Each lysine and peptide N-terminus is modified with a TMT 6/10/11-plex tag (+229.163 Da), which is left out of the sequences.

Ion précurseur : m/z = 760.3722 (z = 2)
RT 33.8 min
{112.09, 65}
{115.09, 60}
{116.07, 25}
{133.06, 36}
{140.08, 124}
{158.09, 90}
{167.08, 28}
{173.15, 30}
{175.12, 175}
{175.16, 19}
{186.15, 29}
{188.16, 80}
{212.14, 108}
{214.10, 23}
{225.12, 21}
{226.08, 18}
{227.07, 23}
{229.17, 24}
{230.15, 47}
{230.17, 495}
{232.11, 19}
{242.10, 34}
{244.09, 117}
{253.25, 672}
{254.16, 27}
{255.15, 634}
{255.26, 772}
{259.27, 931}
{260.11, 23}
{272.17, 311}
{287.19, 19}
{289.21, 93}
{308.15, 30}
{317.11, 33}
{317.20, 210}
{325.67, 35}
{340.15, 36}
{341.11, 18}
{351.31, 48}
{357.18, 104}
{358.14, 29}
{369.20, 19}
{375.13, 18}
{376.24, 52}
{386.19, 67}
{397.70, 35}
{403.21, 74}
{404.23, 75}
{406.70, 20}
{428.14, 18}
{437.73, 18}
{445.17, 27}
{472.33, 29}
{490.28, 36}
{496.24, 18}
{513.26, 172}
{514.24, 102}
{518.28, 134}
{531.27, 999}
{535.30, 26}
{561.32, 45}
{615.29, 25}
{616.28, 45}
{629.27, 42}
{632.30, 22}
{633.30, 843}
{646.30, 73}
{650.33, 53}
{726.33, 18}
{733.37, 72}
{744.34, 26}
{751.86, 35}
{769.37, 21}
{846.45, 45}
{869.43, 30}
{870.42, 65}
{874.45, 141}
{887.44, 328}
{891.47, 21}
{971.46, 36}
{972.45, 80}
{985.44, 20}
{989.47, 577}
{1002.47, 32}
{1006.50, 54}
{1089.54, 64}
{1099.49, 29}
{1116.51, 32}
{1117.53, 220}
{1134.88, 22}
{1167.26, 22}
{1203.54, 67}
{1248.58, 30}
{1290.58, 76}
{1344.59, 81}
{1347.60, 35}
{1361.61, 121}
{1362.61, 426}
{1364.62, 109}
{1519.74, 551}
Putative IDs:
#1 SSNN(deam)QLDQMPR - 0.99
Monoisotopic mass: 1518.7299 Da | Precursor mass error: -0.1 ppm | Matched intensity: 62% | Backbone bonds with an ion: 9 of 10 | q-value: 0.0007
Annotation:
175.12	y1
272.17	y2
403.21	y3
531.27	y4
646.30	y5
887.44	y7
1002.47	y8
1116.51	y9
1203.54	y10
317.20	b1
404.23	b2
518.28	b3
633.30	b4
874.45	b6
989.47	b7
1117.53	b8
1248.58	b9
158.09	y1-NH3
254.16	y2-H2O
255.15	y2-NH3
386.19	y3-NH3
513.26	y4-H2O
514.24	y4-NH3
629.27	y5-NH3
869.43	y7-H2O
870.42	y7-NH3
985.44	y8-NH3
1099.49	y9-NH3
615.29	b4-H2O
616.28	b4-NH3
744.34	b5-NH3
971.46	b7-H2O
972.45	b7-NH3
289.21	a1
376.24	a2
490.28	a3
846.45	a6
1089.54	a8
751.86	precursor-NH3++
1519.74	precursor
232.11	internal-QM-CO
244.09	internal-N(deam)Q
260.11	internal-QM
317.11	internal-SNN(deam)
357.18	internal-N(deam)QL
358.14	internal-NN(deam)Q
375.13	internal-DQM
445.17	internal-SNN(deam)Q
112.09	Imm-R-NH3
230.17	whole tag

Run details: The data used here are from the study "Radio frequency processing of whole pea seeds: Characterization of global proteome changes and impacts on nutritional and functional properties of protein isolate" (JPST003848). Biological source: Lathyrus oleraceus subsp. oleraceus. Protein isolate from pea seeds, TMT labelling, fractionation into 8 fractions per plex, LC-MS/MS on Q Exactive. The protease here was trypsin. Analysis was carried out on Q Exactive.